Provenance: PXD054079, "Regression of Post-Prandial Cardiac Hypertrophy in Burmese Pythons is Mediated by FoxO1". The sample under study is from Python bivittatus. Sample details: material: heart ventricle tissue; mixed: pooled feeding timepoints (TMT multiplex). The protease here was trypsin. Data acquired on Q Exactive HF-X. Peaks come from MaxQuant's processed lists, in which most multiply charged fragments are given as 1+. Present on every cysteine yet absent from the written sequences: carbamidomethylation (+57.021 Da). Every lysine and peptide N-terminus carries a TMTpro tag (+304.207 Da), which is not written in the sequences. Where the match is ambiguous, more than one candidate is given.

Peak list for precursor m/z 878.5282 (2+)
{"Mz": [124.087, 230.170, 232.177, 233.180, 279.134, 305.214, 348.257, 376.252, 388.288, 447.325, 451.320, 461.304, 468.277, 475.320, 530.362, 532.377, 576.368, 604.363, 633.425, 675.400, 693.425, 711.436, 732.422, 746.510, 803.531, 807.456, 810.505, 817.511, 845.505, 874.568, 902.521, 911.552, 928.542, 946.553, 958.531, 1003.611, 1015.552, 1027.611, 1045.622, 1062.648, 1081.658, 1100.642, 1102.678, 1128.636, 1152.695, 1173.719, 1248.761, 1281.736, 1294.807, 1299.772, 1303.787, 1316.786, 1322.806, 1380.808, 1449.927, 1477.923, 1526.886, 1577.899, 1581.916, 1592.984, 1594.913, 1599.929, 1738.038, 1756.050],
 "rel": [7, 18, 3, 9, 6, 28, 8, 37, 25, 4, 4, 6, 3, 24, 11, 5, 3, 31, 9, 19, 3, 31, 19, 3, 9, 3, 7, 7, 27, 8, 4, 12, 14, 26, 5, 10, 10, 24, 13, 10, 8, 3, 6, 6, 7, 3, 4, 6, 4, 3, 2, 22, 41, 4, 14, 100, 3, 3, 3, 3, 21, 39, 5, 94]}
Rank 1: AVEAGLTVKPY (prob. 0.99)
Modified residues: only the fixed ones
Monoisotopic mass: 1755.0428 Da
Precursor error: -0.5 ppm
Bonds covered: 9 of 10
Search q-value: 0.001
Source protein: Cytoplasmic aconitate hydratase (LOC103055484, A0A9F5J0C0)
Taxon: Python bivittatus
Specificity: one end was not made by the enzyme
Order not fixed by the main ion series: P10-Y11
What each peak is: y2 = 279.134 | y3 = 711.436 | y4 = 810.505 | y5 = 911.552 | y7 = 1081.658 | y8 = 1152.695 | y9 = 1281.736 | y10 = 1380.808 | b1 = 376.252 | b2 = 475.320 | b3 = 604.363 | b4 = 675.400 | b5 = 732.422 | b6 = 845.505 | b7 = 946.553 | b8 = 1045.622 | b9 = 1477.923 | y3-H2O = 693.425 | b7-H2O = 928.542 | b8-H2O = 1027.611 | a1 = 348.257 | a2 = 447.325 | a3 = 576.368 | a6 = 817.511 | a9 = 1449.927 | p = 1756.050 | internal-KP = 530.362 | internal-VK = 532.377 | internal-TVK = 633.425 | internal-LTVK = 746.510 | intact tag = 305.214